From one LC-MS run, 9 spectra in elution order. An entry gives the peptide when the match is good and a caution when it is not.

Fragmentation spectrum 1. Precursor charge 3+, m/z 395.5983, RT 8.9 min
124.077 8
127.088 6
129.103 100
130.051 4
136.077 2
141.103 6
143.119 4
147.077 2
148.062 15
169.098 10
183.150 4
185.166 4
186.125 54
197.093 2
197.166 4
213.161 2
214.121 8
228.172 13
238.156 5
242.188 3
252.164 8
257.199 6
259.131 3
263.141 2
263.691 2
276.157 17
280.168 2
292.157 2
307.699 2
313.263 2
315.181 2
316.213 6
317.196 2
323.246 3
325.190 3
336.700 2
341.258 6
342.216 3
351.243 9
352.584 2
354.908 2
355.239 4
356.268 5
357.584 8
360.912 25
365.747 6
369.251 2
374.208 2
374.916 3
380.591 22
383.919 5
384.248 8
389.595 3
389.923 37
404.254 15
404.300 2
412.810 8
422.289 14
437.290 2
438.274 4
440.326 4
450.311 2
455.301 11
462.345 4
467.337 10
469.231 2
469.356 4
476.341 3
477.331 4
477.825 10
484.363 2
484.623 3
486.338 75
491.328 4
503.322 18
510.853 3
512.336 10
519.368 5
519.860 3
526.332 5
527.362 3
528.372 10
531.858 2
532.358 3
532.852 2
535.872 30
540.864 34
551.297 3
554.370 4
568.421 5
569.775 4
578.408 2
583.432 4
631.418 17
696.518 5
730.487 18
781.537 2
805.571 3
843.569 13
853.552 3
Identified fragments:
y1+	148.062
y2+	276.157
y3+	404.254
y4+	503.322
y4++	252.164
y5+	631.418
y5++	316.213
y6+	730.487
y6++	365.747
y7+	843.569
y7++	422.289
y8++	486.338
y9++	535.872
y9+++	357.584
b2+	214.121
b3+	342.216
b4+	455.301
b5+	554.370
b7+	781.537
b9++	519.368
y1-H2O+	130.051
y2-NH3+	259.131
y5-NH3++	307.699
y8-H2O++	477.331
y8-NH3++	477.825
y9-NH3++	527.362
b2-NH3+	197.093
b3-NH3+	325.190
b4-H2O+	437.290
b4-NH3+	438.274
b9-NH3++	510.853
a2+	186.125
precursor-H2O+++	389.595
precursor-NH3+++	389.923
internal-IV-CO	185.166
internal-IV	213.161
internal-VK	228.172
internal-KI	242.188
internal-KK	257.199
internal-VKI	341.258
internal-KVK	356.268
internal-VKIV	440.326
internal-KIVK	469.356
internal-KVKK	484.363
Match: NVKIVKVKKE
Reliability: 0.99
Close rivals: -
Precursor mass error: +6.6 ppm
Bond coverage: 9 of 9
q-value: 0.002

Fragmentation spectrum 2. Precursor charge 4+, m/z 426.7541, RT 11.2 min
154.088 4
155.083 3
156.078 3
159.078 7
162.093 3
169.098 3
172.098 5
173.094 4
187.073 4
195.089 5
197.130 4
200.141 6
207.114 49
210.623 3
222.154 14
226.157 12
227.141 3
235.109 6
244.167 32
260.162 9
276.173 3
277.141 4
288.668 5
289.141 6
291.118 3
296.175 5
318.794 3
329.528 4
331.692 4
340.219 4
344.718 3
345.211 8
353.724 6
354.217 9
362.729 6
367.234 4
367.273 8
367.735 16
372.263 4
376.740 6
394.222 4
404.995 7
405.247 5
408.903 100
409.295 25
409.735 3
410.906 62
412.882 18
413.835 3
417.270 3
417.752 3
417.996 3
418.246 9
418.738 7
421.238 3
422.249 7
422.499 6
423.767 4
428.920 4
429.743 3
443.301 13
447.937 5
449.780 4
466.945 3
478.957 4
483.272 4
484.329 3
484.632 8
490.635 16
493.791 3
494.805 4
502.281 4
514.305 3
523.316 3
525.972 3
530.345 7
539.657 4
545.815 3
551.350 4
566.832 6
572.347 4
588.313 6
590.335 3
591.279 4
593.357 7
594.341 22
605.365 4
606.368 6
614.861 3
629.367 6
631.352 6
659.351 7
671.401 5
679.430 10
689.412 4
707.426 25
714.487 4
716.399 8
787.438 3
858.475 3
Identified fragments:
y2+	244.167
y3+	372.263
y4+	443.301
y4++	222.154
y5+	572.347
y6+	629.367
y7+	716.399
y8+	787.438
y8++	394.222
y9+	858.475
y9++	429.743
y10++	493.791
y10+++	329.528
y12++	614.861
y13++	671.401
y13+++	447.937
y14+++	490.635
y15+++	539.657
y15++++	404.995
b2+	235.109
b5+	590.335
b7++	423.767
b9++	494.805
b11++	566.832
b12++	631.352
b12+++	421.238
y2-H2O+	226.157
y2-NH3+	227.141
a2+	207.114
precursor-H2O++++	422.249
precursor-NH3++++	422.499
internal-KLNK	484.329
y15++++ isotope	405.247
Match: SFKLNKKAASGEAKPK
Reliability: 0.99
Close rivals: -
Precursor mass error: +8.4 ppm
Bond coverage: 14 of 15
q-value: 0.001

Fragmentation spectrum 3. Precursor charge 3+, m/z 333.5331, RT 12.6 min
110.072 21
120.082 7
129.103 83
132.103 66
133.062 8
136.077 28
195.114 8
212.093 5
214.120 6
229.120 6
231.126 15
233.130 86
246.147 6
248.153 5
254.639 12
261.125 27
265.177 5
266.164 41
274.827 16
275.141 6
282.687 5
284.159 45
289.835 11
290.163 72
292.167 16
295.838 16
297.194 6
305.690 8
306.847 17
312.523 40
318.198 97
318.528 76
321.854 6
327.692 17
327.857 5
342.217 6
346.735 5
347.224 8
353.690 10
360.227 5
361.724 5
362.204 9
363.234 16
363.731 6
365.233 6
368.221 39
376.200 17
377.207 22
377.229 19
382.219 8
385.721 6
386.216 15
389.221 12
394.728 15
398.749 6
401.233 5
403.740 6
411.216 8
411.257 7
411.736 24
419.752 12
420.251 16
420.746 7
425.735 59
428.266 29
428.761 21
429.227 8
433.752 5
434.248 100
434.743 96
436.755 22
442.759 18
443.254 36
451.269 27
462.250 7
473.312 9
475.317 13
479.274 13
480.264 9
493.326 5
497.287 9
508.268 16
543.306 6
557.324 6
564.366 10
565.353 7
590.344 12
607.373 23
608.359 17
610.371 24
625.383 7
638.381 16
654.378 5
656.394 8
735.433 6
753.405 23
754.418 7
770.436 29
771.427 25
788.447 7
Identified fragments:
y1+	132.103
y2+	246.147
y4+	473.312
y5+	610.371
y5++	305.690
y7++	451.269
b2+	261.125
b3+	389.221
b3++	195.114
b5+	654.378
b5++	327.692
b6++	377.229
b7++	434.248
y2-NH3+	229.120
y7-NH3++	442.759
b4-H2O+	508.268
b4-H2O++	254.639
b6-H2O+	735.433
b6-H2O++	368.221
b7-NH3++	425.735
a2+	233.130
precursor-NH3+++	327.857
internal-KVN	342.217
internal-HKV	365.233
internal-YKH	429.227
internal-HKVN	479.274
internal-KHKV	493.326
internal-YKHK	557.324
imm. H	110.072
imm. Y	136.077
Match: PYKHKVNI
Reliability: 0.99
Close rivals: -
Precursor mass error: +6.6 ppm
Bond coverage: 7 of 7
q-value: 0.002

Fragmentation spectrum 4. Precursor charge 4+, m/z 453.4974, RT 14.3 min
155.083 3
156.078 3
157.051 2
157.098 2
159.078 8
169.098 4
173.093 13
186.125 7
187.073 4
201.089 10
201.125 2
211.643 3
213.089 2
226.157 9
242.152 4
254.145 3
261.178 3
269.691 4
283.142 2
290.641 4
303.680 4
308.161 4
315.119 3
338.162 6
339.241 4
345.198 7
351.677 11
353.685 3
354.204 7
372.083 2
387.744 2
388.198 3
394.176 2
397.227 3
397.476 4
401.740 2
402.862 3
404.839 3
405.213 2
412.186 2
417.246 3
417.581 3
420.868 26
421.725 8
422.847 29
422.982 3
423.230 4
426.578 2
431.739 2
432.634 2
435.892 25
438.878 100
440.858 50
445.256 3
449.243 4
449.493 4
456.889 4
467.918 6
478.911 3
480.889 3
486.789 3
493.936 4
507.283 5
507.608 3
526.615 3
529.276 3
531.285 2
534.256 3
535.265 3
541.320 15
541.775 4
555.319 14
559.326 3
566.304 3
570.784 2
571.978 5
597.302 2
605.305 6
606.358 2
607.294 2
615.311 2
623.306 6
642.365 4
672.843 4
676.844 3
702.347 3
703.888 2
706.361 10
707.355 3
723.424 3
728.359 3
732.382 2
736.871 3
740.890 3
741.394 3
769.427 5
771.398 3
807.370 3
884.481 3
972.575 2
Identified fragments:
y4+	405.213
y5+	534.256
y7+	702.347
y7++	351.677
y10++	541.775
y11++	623.306
y12++	672.843
y13++	736.871
y14+++	529.276
y15+++	571.978
b2+	226.157
b3+	339.241
b8+	972.575
b8++	486.789
b9++	555.319
b11+++	426.578
b12++	703.888
b13+++	507.608
b14+++	526.615
y13-NH3++	728.359
precursor-NH3++++	449.243
precursor-NH3++++ isotope	449.493
Match: PKIQVYSRHPAENGKS
Reliability: 0.99
Close rivals: -
Precursor mass error: +6.6 ppm
Bond coverage: 12 of 15
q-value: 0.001

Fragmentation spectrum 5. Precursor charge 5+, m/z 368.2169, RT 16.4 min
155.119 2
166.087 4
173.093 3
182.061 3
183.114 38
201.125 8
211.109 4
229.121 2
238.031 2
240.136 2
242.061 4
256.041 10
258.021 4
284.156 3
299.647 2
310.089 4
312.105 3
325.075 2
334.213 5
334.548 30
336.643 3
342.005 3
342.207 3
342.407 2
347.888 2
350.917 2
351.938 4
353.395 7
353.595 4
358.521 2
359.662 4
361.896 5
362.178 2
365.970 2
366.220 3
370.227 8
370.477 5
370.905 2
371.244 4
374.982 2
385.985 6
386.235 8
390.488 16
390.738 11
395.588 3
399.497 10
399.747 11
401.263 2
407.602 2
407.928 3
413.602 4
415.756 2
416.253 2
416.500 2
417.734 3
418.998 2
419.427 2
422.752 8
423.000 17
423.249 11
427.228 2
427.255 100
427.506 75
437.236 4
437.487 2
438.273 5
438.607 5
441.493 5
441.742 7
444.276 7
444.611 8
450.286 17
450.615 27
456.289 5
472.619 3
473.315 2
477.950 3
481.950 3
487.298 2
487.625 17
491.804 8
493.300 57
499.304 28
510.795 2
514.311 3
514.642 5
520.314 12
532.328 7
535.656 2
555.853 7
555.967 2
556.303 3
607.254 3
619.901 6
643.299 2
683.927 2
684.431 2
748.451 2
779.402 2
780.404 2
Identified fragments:
y1+	166.087
y3+	450.286
y7++	491.804
y8++	555.853
y8+++	370.905
y9++	619.901
y9+++	413.602
y10++	683.927
y10+++	456.289
y11++	748.451
y11+++	499.304
y12+++	532.328
y10++ isotope	684.431
Match: [Acetyl]-AEVEQKKKRTFRKF
Reliability: 0.90
Close rivals: -
Precursor mass error: +6.0 ppm
Bond coverage: 8 of 13
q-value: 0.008

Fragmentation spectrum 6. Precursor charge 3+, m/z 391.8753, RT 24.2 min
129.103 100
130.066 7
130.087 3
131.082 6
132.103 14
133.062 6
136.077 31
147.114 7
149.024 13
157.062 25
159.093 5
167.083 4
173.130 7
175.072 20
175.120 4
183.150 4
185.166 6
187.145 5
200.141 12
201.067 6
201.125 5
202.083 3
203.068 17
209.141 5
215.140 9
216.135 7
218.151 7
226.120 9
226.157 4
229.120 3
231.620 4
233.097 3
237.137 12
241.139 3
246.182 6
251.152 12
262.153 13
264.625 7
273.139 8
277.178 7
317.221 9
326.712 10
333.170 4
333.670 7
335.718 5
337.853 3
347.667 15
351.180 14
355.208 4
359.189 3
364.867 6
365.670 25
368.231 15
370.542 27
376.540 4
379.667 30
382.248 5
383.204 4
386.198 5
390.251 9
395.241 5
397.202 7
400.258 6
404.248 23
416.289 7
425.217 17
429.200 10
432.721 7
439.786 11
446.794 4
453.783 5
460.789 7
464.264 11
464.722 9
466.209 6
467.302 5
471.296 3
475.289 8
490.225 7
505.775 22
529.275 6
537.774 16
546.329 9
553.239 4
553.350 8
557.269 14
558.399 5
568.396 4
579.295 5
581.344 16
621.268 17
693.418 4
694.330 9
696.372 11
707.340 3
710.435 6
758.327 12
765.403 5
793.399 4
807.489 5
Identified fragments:
y2+	246.182
y3+	317.221
y4+	416.289
y5+	553.350
y5++	277.178
b3+	490.225
b4+	621.268
b5+	758.327
b5++	379.667
b6++	429.200
b7++	464.722
b4-CH4SO+	557.269
b5-CH4SO+	694.330
b6-CH4SO+	793.399
precursor-CH4SO+++	370.542
precursor-NH3+++	386.198
imm. W	159.093
Match: RM[Oxidation]WMHVAKV
Reliability: 0.80
Close rivals: RMWM[Oxidation]HVAKV 0.05
Localization is not certain.

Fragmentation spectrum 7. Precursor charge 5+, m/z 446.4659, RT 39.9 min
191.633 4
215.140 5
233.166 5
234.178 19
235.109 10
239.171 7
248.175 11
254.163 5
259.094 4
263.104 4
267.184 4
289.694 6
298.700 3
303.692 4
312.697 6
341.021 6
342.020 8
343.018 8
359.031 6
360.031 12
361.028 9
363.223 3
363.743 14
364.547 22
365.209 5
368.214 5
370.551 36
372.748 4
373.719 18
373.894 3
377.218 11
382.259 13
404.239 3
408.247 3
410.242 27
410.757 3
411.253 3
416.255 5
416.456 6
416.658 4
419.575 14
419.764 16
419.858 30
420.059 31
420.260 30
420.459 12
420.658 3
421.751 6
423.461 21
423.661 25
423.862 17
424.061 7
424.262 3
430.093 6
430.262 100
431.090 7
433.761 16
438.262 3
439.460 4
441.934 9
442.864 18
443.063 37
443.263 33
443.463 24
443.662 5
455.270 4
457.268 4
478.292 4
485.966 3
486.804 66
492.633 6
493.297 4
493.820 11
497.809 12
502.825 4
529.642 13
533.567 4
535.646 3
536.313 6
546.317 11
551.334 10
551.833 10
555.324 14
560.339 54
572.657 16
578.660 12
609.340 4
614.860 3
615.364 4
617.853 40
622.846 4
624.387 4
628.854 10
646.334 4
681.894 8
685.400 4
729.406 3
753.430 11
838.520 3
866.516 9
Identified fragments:
y6++	373.719
y7++	430.262
y8++	486.804
y9++	560.339
y9+++	373.894
y10++	617.853
y11++	681.894
y12+++	492.633
y13+++	535.646
y14+++	578.660
b2+	254.163
b3+	382.259
b3++	191.633
b4++	248.175
b5+	624.387
b5++	312.697
b6+	753.430
b6++	377.218
b7+	866.516
b7++	433.761
b8++	497.809
b9++	555.324
b9+++	370.551
b10++	628.854
b10+++	419.575
b11++	685.400
b11+++	457.268
y6-NH3+	729.406
y6-NH3++	365.209
y7-NH3++	421.751
y8-NH3++	478.292
y9-H2O++	551.334
y10-NH3++	609.340
b4-H2O++	239.171
b5-H2O++	303.692
b6-H2O++	368.214
b9-H2O++	546.317
a7+	838.520
precursor-H2O^5	442.864
precursor-NH3^5	443.063
internal-LT	215.140
internal-DF-CO	235.109
internal-EE	259.094
internal-DF	263.104
precursor-NH3^5 isotope	443.263
precursor-NH3^5 2nd isotope	443.463
precursor-NH3^5 3rd isotope	443.662
y9-H2O++ isotope	551.833
Match: PRKIEEIKDFLLTARRKD
Reliability: 0.99
Close rivals: -
Precursor mass error: +5.8 ppm
Bond coverage: 11 of 17
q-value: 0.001

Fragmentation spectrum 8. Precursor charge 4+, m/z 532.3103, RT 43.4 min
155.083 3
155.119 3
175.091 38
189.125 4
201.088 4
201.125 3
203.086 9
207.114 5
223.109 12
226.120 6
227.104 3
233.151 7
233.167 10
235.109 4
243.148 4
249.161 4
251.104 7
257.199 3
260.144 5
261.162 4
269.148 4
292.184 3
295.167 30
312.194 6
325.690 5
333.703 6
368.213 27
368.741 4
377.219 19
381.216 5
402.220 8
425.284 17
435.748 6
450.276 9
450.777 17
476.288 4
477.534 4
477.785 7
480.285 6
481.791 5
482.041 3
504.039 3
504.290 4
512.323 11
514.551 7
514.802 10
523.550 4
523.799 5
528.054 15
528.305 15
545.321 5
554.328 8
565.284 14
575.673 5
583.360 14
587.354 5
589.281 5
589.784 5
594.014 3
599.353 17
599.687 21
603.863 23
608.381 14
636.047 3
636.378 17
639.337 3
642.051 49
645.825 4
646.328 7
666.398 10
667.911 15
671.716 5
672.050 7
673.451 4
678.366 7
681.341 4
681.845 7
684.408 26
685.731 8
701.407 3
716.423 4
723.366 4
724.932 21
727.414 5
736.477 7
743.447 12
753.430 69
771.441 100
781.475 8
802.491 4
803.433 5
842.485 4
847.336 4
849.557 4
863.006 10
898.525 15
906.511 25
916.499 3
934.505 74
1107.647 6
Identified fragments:
y2+	189.125
y4+	480.285
y5+	608.381
y6+	736.477
y6++	368.741
y7+	849.557
y7++	425.284
y9+	1107.647
y9++	554.328
y10++	603.863
y11++	667.911
y12++	724.932
y13++	781.475
y14++	863.006
y14+++	575.673
y15++	898.525
y15+++	599.353
y16+++	642.051
y16++++	481.791
y17+++	685.731
y17++++	514.551
b2+	203.086
b4+	402.220
b5+	565.284
b6+	678.366
b11++	639.337
y9-H2O++	545.321
y12-NH3++	716.423
a2+	175.091
precursor-NH3++++	528.054
internal-KAYI	476.288
y16++++ isotope	482.041
y17++++ isotope	514.802
precursor-NH3++++ isotope	528.305
y15+++ isotope	599.687
Match: AMKAYINKVEELKKKYGI
Reliability: 0.99
Close rivals: -
Precursor mass error: +7.1 ppm
Bond coverage: 14 of 17
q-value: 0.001

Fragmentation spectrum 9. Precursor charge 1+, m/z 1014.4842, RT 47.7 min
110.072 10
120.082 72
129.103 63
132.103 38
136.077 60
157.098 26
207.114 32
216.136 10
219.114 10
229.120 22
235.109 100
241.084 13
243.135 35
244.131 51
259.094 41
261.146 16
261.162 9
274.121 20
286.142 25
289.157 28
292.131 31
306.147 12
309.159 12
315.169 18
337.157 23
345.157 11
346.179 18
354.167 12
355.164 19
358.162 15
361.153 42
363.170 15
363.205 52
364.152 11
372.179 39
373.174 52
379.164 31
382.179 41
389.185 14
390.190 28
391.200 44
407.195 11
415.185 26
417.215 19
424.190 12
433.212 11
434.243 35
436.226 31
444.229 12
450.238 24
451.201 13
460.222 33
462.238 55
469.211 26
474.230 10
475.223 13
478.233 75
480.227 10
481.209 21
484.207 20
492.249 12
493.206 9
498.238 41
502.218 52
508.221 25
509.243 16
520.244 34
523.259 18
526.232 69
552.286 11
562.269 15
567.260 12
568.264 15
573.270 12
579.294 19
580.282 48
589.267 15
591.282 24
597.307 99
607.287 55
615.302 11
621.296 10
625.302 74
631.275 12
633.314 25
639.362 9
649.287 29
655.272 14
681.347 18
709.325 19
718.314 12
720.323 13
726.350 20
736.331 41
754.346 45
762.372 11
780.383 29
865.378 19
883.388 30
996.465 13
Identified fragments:
y1+	132.103
y2+	261.146
y3+	390.190
y6+	633.314
y7+	780.383
b2+	235.109
b3+	382.179
b4+	469.211
b5+	526.232
b6+	625.302
b7+	754.346
b8+	883.388
y2-H2O+	243.135
y3-H2O+	372.179
y6-H2O+	615.302
y7-H2O+	762.372
b4-H2O+	451.201
b5-H2O+	508.221
b6-H2O+	607.287
b7-H2O+	736.331
b8-H2O+	865.378
a2+	207.114
a5+	498.238
a6+	597.307
a7+	726.350
precursor-H2O+	996.465
internal-SGV	244.131
internal-FSG-H2O	274.121
internal-GVE	286.142
internal-FSG	292.131
internal-AFS	306.147
internal-VEE	358.162
internal-AFSG	363.170
internal-SGVE	373.174
internal-FSGV	391.200
internal-GVEE	415.185
imm. F	120.082
imm. Y	136.077
Match: YAFSGVEEL
Reliability: 0.99
Close rivals: -
Precursor mass error: +6.3 ppm
Bond coverage: 7 of 8
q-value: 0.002

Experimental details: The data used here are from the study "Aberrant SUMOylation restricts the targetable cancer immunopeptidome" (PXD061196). The sample analysed here came from Homo sapiens. The study asks how aberrant SUMOylation shapes the HLA class-I immunopeptidome of lymphoma and other cancer cells. A panel of lymphoma cell lines was profiled by HLA-I ligandomics, and selected lines were treated with the SUMOylation inhibitor subasumstat (TAK-981), IFN-gamma or both. This deposit holds a single HLA class-I ligand run from one untreated panel cell line. Conditions of this sample: strain: Karpas-1106P; material: cells (cell line); health: primary mediastinal large B-cell lymphoma; extract: HLA class-I bound peptides (W6/32 immunopurification). Sample preparation did not include digestion with a protease. The spectra come from Q Exactive, and fragmentation was by HCD.